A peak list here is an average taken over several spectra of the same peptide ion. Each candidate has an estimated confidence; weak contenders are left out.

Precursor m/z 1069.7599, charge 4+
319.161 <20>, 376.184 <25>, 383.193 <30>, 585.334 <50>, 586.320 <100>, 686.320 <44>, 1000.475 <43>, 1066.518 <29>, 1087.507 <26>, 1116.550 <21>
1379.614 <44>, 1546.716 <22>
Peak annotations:
586.320  y6
686.320  b7
1379.614  b14
1000.475  b11
383.193  int(PLGN[Deamidated])
1066.518  y21^2
1087.507  b12
376.184  y4
319.161  y3
Best match: RSNGDGVGGSISYEYEGFGIVGAYGAADRTNLQEAQPLGN[Deamidated]GK (confidence 60%)

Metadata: This one is from Escherichia coli. Fragmented by HCD.